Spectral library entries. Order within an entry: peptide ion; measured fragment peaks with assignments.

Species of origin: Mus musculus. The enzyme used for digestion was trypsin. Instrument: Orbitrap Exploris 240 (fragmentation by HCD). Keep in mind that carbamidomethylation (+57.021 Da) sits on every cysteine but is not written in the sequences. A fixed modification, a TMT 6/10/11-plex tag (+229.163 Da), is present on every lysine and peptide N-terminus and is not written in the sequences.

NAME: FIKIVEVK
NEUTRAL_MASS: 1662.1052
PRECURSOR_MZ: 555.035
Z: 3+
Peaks
110.070 / 16%
113.114 / 10%
120.079 / 11% <imm. F>
155.124 / 6%
157.131 / 3%
159.131 / 4%
159.137 / 3%
169.168 / 3%
173.147 / 8%
175.154 / 6%
186.150 / 7%
188.157 / 8%
197.162 / 8%
215.136 / 4%
218.147 / 4%
225.156 / 4%
228.099 / 5%
228.109 / 5%
230.166 / 100% <intact tag>
243.130 / 4%
248.177 / 8%
313.239 / 4%
349.238 / 14% <a1>
376.269 / 32% <y1>
377.233 / 35% <b1>
386.255 / 4%
410.291 / 7%
424.288 / 29% <b3 2+>
462.321 / 6% <a2>
466.831 / 22%
471.342 / 4%
475.337 / 32% <y2>
480.829 / 23% <b4 2+>
480.936 / 5%
490.315 / 18% <b2>
507.342 / 7%
508.831 / 3%
516.365 / 7%
530.362 / 27% <b5 2+>
580.886 / 9%
584.424 / 4% <IKI internal>
586.365 / 4% <y3-H2O>
587.394 / 25% <y6 2+>
594.883 / 40% <b6 2+>
604.378 / 41% <y3>
618.411 / 5%
630.913 / 3%
643.934 / 22% <y7 2+>
644.413 / 7% <b7 2+>
648.320 / 8%
653.420 / 9%
689.445 / 10%
692.452 / 12%
699.448 / 4% <KIVE internal>
703.443 / 46% <y4>
717.467 / 29%
738.470 / 3%
744.474 / 3%
744.976 / 5%
752.986 / 50%
753.485 / 96%
761.404 / 6%
775.536 / 6%
802.529 / 7%
805.535 / 9%
806.532 / 10%
812.534 / 4%
814.411 / 3%
816.524 / 25% <y5>
819.574 / 4% <a3>
847.569 / 5% <b3>
898.461 / 5%
901.594 / 7%
902.594 / 9%
904.606 / 5%
959.598 / 3%
960.651 / 4% <b4>
1015.658 / 5%
1016.653 / 6%
1018.664 / 7%
1030.636 / 4%
1031.636 / 8%
1033.643 / 10%
1059.717 / 6% <b5>
1129.714 / 8%
1131.758 / 5%
1132.719 / 5%
1133.712 / 5%
1188.750 / 6% <b6>
1212.533 / 3%
1275.803 / 4%
1276.808 / 4%
1278.811 / 6%
1279.812 / 6%
1336.835 / 5%
1345.833 / 4%
1346.838 / 16%
1348.835 / 19%
1352.858 / 18%
1354.850 / 17%
//
Conf.: secure, 99%

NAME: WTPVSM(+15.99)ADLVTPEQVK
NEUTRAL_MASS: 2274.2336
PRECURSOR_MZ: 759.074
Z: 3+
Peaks
110.070 / 5%
120.079 / 3%
136.074 / 4%
153.064 / 8%
154.048 / 4%
169.131 / 2%
171.110 / 3% <TP-CO internal>
173.146 / 3%
175.116 / 2%
175.153 / 3%
176.157 / 3%
183.110 / 3% <VT-H2O internal>
185.162 / 2%
187.068 / 2% <AD internal>
191.082 / 2% <M(+15.99)A-CO internal>
199.104 / 17% <TP internal>
201.120 / 12% <VT internal>
217.061 / 8% <SM(+15.99)-H2O internal>
219.076 / 6% <M(+15.99)A internal>
227.099 / 14% <PE internal>
229.114 / 2% <DL internal>
230.166 / 30% <intact tag>
235.071 / 16% <SM(+15.99) internal>
240.094 / 2% <EQ-H2O internal>
248.176 / 5%
258.104 / 2% <EQ internal>
266.146 / 4%
270.104 / 2%
293.677 / 4%
306.106 / 6% <SM(+15.99)A internal>
307.674 / 9%
310.135 / 2% <TPE-H2O internal>
314.202 / 2% <LVT internal>
327.161 / 2%
328.145 / 3% <TPE internal>
334.102 / 8% <M(+15.99)AD internal>
339.124 / 4%
355.156 / 15% <PEQ internal>
357.135 / 5%
357.207 / 2%
376.270 / 49% <y1>
388.248 / 3% <a1>
391.718 / 9%
400.723 / 4%
403.122 / 2%
413.178 / 2%
415.246 / 10% <y5 2+>
416.243 / 18% <b1>
421.132 / 27% <SM(+15.99)AD internal>
426.227 / 3%
454.223 / 2% <PEQV internal>
456.201 / 4% <TPEQ internal>
465.234 / 12%
465.769 / 5% <y6 2+>
473.264 / 4%
474.238 / 3%
475.337 / 34% <y2>
489.294 / 3% <a2>
499.279 / 8% <b2-H2O>
500.751 / 2%
517.289 / 62% <b2>
521.273 / 2%
526.266 / 3%
535.271 / 11%
553.252 / 3%
558.265 / 3%
567.271 / 2%
570.314 / 2%
585.383 / 3% <y3-H2O>
586.368 / 12% <y3-NH3>
596.329 / 3% <b3-H2O>
603.393 / 38% <y3>
617.250 / 8% <PVSM(+15.99)AD internal>
660.365 / 5%
685.412 / 19% <a4>
713.406 / 100% <b4>
718.295 / 2%
730.430 / 2%
732.433 / 24% <y4>
772.443 / 3% <a5>
782.426 / 20% <b5-H2O>
788.408 / 2%
800.436 / 29% <b5>
811.473 / 2% <y5-H2O>
828.483 / 2%
829.484 / 94% <y5>
883.473 / 5% <b6-CH4SO>
886.506 / 8%
913.510 / 2% <y6-NH3>
930.529 / 31% <y6>
947.469 / 7% <b6>
954.512 / 4% <b7-CH4SO>
1018.507 / 3% <b7>
1029.596 / 7% <y7>
1069.533 / 33% <b8-CH4SO>
1115.518 / 2% <b8-H2O>
1133.530 / 34% <b8>
1182.614 / 7% <b9-CH4SO>
1246.615 / 6% <b9>
1281.684 / 3% <b10-CH4SO>
//
Conf.: secure, 99%